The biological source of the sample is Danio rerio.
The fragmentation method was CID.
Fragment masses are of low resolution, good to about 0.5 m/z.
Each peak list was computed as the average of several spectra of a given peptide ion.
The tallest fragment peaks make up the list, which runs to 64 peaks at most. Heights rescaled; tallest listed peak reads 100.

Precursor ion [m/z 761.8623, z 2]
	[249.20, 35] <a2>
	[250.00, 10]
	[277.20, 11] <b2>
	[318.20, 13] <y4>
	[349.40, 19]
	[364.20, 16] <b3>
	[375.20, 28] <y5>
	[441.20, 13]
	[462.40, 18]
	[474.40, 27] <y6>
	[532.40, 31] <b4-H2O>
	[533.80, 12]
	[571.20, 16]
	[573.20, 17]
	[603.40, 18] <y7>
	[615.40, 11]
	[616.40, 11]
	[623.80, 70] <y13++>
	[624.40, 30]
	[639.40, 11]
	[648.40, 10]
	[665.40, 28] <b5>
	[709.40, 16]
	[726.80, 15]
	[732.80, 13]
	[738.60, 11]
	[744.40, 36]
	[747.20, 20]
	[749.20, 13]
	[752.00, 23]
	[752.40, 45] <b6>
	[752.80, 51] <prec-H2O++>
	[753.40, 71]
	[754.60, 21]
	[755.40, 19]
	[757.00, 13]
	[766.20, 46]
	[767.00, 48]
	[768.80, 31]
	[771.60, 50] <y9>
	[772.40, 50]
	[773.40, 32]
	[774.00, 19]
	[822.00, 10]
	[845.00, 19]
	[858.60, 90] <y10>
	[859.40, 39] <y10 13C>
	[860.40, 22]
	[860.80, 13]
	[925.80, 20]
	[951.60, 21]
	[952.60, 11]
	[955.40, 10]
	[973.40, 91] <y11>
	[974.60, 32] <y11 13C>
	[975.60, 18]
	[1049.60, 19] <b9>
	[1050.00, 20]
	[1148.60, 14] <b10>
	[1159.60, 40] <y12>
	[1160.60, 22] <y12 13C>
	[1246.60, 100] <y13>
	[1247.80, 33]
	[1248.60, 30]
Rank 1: YISWDSPAEVGGGGK
Estimated probability: 0.99
Also possible: none
Mods: none
Monoisotopic mass: 1521.7100 Da
Order not fixed by the main ion series: Y1-I2, P7-A8, G12-K15